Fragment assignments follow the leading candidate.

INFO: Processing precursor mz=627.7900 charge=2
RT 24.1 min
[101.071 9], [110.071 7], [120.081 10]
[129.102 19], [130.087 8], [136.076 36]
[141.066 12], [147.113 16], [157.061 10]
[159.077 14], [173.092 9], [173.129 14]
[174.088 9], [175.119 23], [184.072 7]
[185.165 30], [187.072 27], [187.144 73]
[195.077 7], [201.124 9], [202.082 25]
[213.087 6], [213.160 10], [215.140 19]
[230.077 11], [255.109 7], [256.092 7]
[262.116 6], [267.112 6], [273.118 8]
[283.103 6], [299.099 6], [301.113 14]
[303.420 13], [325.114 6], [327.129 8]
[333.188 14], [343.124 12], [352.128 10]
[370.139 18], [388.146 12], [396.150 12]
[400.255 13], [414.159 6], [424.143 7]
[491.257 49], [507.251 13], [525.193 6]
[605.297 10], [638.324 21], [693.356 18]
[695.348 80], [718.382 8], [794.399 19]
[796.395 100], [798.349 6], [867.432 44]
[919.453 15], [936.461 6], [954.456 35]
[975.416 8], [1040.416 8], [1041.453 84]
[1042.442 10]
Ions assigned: 175.119 y(1) +R, 333.188 y(3) +GT, 491.257 y(5) +GT, 638.324 y(6) +F, 695.348 y(7) +G, 796.395 y(8) +T, 867.432 y(9) +A, 954.456 y(10) +S, 187.072 b(2) +AD, 301.113 b(3) +N, 388.146 b(4) +S, 936.461 y(10)-H2O, 283.103 b(3)-H2O, 370.139 b(4)-H2O, 159.077 a(2), 273.118 a(3), 173.092 internal AT, 174.088 internal NS-CO, 184.072 internal NS-H2O, 202.082 internal NS, 230.077 internal DN, 262.116 internal GFG, 120.081 F immonium
Potential peptides: {"ADNSATGFGTGTR": 0.99}
Mods: none
Formula: C50H79N17O21
Calculated mass: 1253.5636 Da
Precursor error: +1.4 ppm
Backbone bonds with an ion: 9 of 12
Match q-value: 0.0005
Protein's organism: Mus musculus
Observed mass: 1253.565 Da
Residues the ladder does not order: A1-D2, G9-T10, G11-T12

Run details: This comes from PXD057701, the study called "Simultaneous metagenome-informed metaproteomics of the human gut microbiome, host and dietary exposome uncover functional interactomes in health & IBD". The study's record names Homo sapiens and Mus musculus. Digestion protease: trypsin. The fragmentation method was HCD.